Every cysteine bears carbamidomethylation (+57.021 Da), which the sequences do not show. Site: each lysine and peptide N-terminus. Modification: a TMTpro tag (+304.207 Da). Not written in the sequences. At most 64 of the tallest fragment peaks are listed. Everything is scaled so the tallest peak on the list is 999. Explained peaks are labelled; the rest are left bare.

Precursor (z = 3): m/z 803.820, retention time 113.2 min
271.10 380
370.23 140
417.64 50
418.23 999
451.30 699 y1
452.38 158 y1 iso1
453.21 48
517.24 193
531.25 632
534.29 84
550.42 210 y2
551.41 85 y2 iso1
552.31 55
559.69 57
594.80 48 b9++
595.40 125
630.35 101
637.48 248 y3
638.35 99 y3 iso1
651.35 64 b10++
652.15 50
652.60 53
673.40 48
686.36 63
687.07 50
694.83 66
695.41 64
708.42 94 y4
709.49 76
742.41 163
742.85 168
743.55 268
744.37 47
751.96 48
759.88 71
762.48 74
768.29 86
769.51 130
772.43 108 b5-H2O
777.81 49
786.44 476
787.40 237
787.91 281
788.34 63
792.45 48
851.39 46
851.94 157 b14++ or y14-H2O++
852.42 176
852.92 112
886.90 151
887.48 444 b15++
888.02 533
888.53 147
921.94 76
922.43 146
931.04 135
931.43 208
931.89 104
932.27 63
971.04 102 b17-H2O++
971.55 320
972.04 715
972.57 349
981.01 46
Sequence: ELAATTLLALSLAEASVK (strong, 90%)
Modifications: only the fixed ones
Molecular formula: C96[13C]14H191N21[15N]4O33
Calculated mass: 2408.4387 Da
Share of listed intensity explained: 22%
Bonds covered: 6 of 17
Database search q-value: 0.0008
Protein match: Pyridoxamine 5'-phosphate oxidase (KY5_6361, A0A291QI30)
Organism: Streptomyces formicae
Observed mass: 2408.438 Da

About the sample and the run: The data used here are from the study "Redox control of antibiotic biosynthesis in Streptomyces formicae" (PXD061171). The specimen is from Streptomyces formicae. Sample conditions: material: whole-cell biomass; medium: SFM agar; time: 5 days growth. Proteins were subjected to digestion with trypsin. Acquired on Orbitrap Eclipse with CID. Low-resolution MS/MS; allow 0.5 m/z on fragment masses.